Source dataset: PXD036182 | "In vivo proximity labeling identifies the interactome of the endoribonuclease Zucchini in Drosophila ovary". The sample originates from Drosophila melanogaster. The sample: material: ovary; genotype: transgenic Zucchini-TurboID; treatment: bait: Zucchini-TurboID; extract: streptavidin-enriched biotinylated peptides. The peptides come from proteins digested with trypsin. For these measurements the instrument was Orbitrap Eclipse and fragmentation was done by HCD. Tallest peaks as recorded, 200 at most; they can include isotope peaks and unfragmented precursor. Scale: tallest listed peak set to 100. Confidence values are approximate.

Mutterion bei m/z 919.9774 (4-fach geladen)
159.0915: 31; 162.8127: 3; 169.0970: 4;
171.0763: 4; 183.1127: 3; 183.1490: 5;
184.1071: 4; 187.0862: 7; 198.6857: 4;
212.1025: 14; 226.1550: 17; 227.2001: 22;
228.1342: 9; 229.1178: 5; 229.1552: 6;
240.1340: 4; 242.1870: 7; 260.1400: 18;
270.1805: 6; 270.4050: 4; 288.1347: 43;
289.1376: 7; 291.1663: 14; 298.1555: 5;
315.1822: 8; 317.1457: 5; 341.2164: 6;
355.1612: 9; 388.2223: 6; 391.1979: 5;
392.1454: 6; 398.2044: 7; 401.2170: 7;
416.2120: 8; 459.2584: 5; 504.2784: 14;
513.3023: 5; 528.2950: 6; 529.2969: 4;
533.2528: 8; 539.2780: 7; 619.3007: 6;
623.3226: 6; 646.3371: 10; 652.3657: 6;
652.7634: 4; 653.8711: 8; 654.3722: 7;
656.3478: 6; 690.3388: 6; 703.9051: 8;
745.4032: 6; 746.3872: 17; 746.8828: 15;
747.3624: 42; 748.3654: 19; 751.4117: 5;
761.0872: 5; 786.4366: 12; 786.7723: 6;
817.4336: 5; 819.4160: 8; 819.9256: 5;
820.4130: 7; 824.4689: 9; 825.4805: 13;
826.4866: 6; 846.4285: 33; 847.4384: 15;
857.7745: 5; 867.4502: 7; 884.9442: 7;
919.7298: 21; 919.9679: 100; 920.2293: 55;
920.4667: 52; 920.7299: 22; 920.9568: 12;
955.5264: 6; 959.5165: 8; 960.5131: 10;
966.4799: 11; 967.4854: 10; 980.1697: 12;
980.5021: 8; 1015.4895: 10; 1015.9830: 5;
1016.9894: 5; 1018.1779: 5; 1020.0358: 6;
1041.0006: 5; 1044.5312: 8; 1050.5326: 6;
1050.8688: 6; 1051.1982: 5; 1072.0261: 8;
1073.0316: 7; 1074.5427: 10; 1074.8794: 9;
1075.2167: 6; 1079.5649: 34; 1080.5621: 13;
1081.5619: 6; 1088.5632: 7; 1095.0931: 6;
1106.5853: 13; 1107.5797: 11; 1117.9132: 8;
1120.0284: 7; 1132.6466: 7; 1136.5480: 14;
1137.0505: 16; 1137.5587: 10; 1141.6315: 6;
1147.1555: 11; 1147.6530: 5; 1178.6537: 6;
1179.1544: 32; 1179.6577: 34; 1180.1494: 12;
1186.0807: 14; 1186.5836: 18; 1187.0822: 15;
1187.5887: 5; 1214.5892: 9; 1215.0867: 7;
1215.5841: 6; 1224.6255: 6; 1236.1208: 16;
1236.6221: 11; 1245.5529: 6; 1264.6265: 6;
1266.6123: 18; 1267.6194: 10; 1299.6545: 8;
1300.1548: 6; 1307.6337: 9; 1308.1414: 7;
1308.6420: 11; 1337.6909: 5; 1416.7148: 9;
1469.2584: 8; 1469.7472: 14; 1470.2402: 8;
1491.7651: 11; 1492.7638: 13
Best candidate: AAWKAQYFIKVVELFDEFPKC[Carbamidomethyl]FIVGADNVGSK
Certainty: almost certain
Molecular formula: C174H258N40O46S
Monoisotopic mass: 3675.8800 Da
Precursor error: +0.1 ppm
Backbone bonds with an ion: 21 of 31
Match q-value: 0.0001
Protein match: Large ribosomal subunit protein uL10 (RpLP0, P19889)
Taxon: Drosophila melanogaster
Neutral mass: 3675.880 Da
Ion assignments:
159.09 immonium W
228.13 internal VGA
270.18 internal IVG
291.17 y3
341.22 internal IVGA
392.15 internal FDE
504.28 y5
528.30 b5
533.25 internal FPKC[Carbamidomethyl]
619.30 y6
646.34 internal PKC[Carbamidomethyl]FI
653.87 b11++
654.37 b11++ iso1
656.35 b6
690.34 y7
745.40 internal PKC[Carbamidomethyl]FIV
746.39 y14++
746.88 y14++ iso1
747.36 y8
748.37 y8 iso1
819.42 b7
820.41 b7 iso1
824.47 b14++
846.43 y9
847.44 y9 iso1
857.77 b21+++
955.53 b16++
959.52 y10
960.51 y10 iso1
966.48 b8
967.49 b8 iso1
1015.49 y18++
1015.98 y18++ iso1
1020.04 b17++
1050.53 y27+++
1050.87 y27+++ iso1
1051.20 y27+++ iso2
1072.03 y19++
1079.56 b9
1080.56 b9 iso1
1081.56 b9 iso2
1088.56 y11-H2O
1106.59 y11
1107.58 y11 iso1
1136.55 y20++
1137.05 y20++ iso1
1137.56 y20++ iso2
1186.08 y21++
1186.58 y21++ iso1
1187.08 y21++ iso2
1187.59 y21++ iso3
1266.61 y12
1267.62 y12 iso1
1299.65 y23++
1300.15 y23++ iso1
1491.77 y14
1492.76 y14 iso1